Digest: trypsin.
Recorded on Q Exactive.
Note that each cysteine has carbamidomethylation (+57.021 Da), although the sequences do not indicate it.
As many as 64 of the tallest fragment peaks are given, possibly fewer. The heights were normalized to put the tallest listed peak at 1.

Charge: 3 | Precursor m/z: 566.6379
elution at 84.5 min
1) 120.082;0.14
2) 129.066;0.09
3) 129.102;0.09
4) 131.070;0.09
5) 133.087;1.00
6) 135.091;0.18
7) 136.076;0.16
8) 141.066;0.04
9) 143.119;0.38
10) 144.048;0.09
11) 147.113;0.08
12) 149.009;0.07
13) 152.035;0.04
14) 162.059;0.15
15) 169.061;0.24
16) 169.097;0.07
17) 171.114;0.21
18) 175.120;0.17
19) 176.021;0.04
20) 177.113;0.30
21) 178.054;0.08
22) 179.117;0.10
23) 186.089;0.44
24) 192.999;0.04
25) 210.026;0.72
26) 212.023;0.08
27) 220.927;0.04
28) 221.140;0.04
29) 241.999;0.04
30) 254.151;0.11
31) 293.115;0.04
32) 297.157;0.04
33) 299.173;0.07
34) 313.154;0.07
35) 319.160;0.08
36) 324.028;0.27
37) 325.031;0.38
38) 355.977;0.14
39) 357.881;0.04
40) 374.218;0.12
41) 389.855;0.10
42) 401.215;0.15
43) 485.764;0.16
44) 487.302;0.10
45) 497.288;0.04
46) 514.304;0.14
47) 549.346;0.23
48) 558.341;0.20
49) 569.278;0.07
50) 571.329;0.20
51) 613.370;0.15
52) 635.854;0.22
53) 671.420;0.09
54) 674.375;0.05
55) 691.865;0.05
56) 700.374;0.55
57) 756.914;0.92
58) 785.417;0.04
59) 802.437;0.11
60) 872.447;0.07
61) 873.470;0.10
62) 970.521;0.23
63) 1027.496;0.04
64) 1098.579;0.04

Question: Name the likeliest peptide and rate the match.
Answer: GQLEEARNELAIAQR (99%)

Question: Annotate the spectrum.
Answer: 175.120 y1, 374.218 y3, 487.302 y4, 558.341 y5, 671.420 y6, 571.329 y10^2, 635.854 y11^2, 700.374 y12^2, 756.914 y13^2, 186.089 b2, 299.173 b3, 1027.496 b9, 691.865 y12-NH3^2, 169.061 b2-NH3

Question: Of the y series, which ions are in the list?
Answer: y1, y3, y4, y5, y6, y10, y11, y12 and y13.

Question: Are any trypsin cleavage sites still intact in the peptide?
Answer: missed=1; after R7.

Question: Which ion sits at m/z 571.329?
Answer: The peak at m/z 571.329 comes from y10^2, that is, the last 10 residues (ARNELAIAQR), charge 2+.

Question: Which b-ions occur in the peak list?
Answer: b2, b3 and b9.